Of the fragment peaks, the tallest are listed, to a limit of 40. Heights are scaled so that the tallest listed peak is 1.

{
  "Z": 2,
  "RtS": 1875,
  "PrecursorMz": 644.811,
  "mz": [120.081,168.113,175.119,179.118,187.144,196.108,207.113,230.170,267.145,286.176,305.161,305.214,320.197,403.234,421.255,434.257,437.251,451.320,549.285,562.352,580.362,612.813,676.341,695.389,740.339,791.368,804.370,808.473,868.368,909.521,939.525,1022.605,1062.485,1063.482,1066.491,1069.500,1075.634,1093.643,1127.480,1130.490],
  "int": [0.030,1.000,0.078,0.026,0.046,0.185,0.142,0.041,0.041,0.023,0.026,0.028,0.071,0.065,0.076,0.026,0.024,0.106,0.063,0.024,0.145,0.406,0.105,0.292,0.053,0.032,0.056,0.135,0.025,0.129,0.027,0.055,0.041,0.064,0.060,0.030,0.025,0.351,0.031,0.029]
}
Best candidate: (tmtpro)-EN(deam)GM(ox)DVFR
Certainty: 55%
Lower-ranked matches: something else (confidence 45%)
Precursor neutral mass: 1287.607 Da
Labelled peaks:
  175.119 y1
  421.255 y3
  740.339 y6
  434.257 b1
  549.285 b2
  868.368 b5
  305.161 y2-NH3
  676.341 y6-CH4SO
  791.368 y7-CH4SO
  804.370 b5-CH4SO
  612.813 p-CH4SO++
  120.081 imm F
  305.214 cleaved tag

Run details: Sample from Mus musculus. The sample: extract: streptavidin-enriched biotinylated proteins; fraction: fraction 2. Protease: trypsin. The technique used to fragment the peptides was HCD.